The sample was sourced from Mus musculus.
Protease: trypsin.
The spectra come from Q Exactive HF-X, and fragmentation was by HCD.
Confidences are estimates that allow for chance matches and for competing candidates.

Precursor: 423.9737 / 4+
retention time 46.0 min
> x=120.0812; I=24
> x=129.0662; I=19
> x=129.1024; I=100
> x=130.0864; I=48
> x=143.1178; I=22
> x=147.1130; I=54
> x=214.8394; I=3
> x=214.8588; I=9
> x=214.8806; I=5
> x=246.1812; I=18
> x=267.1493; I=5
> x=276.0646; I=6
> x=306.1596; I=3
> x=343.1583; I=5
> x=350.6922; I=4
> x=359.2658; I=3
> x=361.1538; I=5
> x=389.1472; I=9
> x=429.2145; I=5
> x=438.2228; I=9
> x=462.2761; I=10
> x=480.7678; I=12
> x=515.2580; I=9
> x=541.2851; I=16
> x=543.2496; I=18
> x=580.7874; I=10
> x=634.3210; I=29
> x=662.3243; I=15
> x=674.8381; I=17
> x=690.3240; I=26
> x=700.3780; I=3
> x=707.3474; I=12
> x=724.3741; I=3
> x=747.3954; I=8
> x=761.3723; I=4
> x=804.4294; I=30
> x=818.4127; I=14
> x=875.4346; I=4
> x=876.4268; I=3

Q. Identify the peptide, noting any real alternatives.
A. AGAEREFKGLGDCLVK, very high, 99%

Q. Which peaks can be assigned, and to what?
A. {"120.0812": "F immonium", "129.0662": "b2", "129.1024": "y1-18", "130.0864": "y1-17", "147.1130": "y1", "246.1812": "y2", "276.0646": "internal-GDC", "359.2658": "y3", "389.1472": "internal-LGDC", "462.2761": "y4", "541.2851": "y15^3", "634.3210": "y6", "804.4294": "y8"}

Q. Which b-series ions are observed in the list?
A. b2.

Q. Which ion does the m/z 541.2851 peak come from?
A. Peak at m/z 541.2851, assigned y15^3: the last 15 residues (GAEREFKGLGDCLVK), charge 3+.

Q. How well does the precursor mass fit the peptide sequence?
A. Calc. m/z 423.9739, error -0.5 ppm.